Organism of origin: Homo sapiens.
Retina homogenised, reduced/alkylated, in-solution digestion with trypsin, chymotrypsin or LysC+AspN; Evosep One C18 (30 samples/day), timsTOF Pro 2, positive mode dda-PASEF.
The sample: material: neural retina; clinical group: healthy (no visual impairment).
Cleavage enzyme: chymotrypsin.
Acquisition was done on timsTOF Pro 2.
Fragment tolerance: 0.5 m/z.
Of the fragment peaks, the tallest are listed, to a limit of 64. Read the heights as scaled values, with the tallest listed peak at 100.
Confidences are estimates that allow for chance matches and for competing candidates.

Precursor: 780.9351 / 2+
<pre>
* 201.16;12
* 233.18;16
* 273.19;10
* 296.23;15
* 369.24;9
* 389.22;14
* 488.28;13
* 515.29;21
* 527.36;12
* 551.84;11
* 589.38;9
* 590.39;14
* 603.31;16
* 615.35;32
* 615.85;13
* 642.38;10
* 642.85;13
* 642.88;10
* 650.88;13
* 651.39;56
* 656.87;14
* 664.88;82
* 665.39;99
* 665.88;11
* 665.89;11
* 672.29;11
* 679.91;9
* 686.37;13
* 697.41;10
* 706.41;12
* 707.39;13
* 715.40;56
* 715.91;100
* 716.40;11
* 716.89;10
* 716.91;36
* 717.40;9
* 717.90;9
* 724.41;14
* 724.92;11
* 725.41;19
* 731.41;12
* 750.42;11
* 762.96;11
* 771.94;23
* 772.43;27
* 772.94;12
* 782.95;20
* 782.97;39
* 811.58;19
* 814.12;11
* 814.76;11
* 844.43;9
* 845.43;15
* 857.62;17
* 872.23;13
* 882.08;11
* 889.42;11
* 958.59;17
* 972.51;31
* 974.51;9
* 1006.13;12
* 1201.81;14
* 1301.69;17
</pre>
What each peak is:
mz,ion
233.18,y2+
389.22,b3+
488.28,b4+
589.38,y5+
603.31,b5+
615.35,b10++
651.39,y11++
664.88,b11++
715.40,b12++
717.40,y6+
731.41,b6+
771.94,p-H2O++
844.43,b7+
958.59,y8+
972.51,b8+
1301.69,y11+
Match: KMEVDQLKKEVTL
Assignment confidence: 0.99
PTMs: none; Monoisotopic mass: 1559.8593 Da; Precursor error: -2.3 ppm; Share of listed intensity explained: 33%; Protein: Guanine nucleotide-binding protein G(T) subunit gamma-T1 (GNGT1, P63211); Protein positions: 16-28; Observed mass: 1559.856 Da